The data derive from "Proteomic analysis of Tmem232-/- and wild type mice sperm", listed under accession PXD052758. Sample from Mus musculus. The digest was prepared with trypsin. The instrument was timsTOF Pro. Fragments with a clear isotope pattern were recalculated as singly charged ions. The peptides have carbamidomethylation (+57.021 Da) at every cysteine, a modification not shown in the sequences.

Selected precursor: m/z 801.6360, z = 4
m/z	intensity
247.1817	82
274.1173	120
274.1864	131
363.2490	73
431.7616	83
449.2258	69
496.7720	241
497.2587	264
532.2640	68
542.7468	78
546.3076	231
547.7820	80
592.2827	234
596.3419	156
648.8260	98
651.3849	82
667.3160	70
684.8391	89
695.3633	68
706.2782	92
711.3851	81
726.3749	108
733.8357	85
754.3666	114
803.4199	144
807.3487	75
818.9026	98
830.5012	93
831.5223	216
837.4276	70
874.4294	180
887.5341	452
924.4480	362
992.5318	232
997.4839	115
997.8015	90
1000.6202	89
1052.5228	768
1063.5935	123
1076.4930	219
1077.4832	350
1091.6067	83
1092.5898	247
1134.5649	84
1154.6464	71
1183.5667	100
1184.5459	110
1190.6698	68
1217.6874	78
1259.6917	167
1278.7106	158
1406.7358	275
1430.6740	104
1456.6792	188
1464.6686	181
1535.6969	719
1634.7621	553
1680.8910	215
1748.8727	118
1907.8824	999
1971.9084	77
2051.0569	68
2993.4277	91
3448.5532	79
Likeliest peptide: DVMQSHLLQMLCLVAMEKPATTDSDDVR
Est. probability: 90%
Close rivals: n/a
Mods: only the fixed ones; Chemical formula: C133H223N37O46S4; Calculated mass: 3202.5131 Da; Error: +0.6 ppm; Intensity explained: 43%; Bonds covered: 12 of 27; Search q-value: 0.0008; Source protein: Glucose-6-phosphate 1-dehydrogenase 2 (G6pd2, P97324); Location: 258-285; Organism: Mus musculus; Measured neutral mass: 3202.515 Da; Order not fixed by the main ion series: D1-L8, E17-K18, P19-T21, T22-D26, V27-R28
Annotation:
247.1817	82	?
274.1173	120	?
274.1864	131	y2
363.2490	73	?
431.7616	83	?
449.2258	69	?
496.7720	241	?
497.2587	264	?
532.2640	68	?
542.7468	78	?
546.3076	231	?
547.7820	80	?
592.2827	234	b10^2+
596.3419	156	?
648.8260	98	b11^2+
651.3849	82	?
667.3160	70	y12^2+
684.8391	89	?
695.3633	68	?
706.2782	92	?
711.3851	81	?
726.3749	108	?
733.8357	85	?
754.3666	114	?
803.4199	144	?
807.3487	75	y7
818.9026	98	?
830.5012	93	?
831.5223	216	?
837.4276	70	?
874.4294	180	y16^2+
887.5341	452	?
924.4480	362	b8
992.5318	232	?
997.4839	115	?
997.8015	90	?
1000.6202	89	?
1052.5228	768	b9
1063.5935	123	?
1076.4930	219	y10
1077.4832	350	?
1091.6067	83	?
1092.5898	247	?
1134.5649	84	?
1154.6464	71	?
1183.5667	100	b10
1184.5459	110	?
1190.6698	68	?
1217.6874	78	?
1259.6917	167	?
1278.7106	158	?
1406.7358	275	?
1430.6740	104	?
1456.6792	188	b12
1464.6686	181	y13
1535.6969	719	y14
1634.7621	553	y15
1680.8910	215	?
1748.8727	118	?
1907.8824	999	y17
1971.9084	77	?
2051.0569	68	?
2993.4277	91	?
3448.5532	79	?